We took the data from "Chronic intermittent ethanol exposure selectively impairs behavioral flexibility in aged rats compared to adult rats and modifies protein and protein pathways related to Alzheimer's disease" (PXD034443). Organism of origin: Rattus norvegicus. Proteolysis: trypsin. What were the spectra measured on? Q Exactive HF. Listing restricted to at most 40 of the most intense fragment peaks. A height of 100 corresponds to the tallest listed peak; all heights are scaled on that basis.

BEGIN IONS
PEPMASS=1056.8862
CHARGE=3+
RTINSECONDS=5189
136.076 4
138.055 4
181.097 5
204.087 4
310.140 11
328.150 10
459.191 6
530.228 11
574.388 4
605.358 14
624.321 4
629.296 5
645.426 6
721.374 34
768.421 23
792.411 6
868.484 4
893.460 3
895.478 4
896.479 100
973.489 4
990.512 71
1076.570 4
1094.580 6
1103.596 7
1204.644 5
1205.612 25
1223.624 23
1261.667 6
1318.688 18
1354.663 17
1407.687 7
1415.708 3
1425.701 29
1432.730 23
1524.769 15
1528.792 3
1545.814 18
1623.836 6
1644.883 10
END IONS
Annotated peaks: 624.321 (y6) | 721.374 (y7) | 792.411 (y8) | 893.460 (y9) | 990.512 (y10) | 1103.596 (y11) | 1204.644 (y12) | 1261.667 (y13) | 1318.688 (y14) | 1432.730 (y15) | 1545.814 (y16) | 1644.883 (y17) | 605.358 (b3) | 768.421 (b4) | 896.479 (b5) | 1094.580 (b7) | 1223.624 (b8) | 1354.663 (b9) | 1425.701 (b10) | 1524.769 (b11) | 1623.836 (b12) | 973.489 (y10-17) | 1415.708 (y15-17) | 1528.792 (y16-17) | 1076.570 (b7-18) | 1205.612 (b8-18) | 1407.687 (b10-18) | 868.484 (a5) | 310.140 (internal-PTE-18) | 328.150 (internal-PTE) | 459.191 (internal-PTEM) | 530.228 (internal-PTEMA) | 629.296 (internal-PTEMAV) | 136.076 (immonium Y)
Likeliest peptide: [+304.2071]-SNVYQPTEMAVVLNGGTIPTAPPSHAGR (confidence 0.99)
Modified residues: a TMTpro tag on the N-terminus
Formula: C132[13C]7H223N37[15N]2O43S
Calculated monoisotopic mass: 3167.6358 Da
Error: +0.3 ppm
Backbone bonds with an ion: 19 of 27
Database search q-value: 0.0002
Protein: Gprc5b protein (Gprc5b, B2RZ13)
Species: Rattus norvegicus
Order not shown by the fragments: S1-V3, P6-T7, P23-R28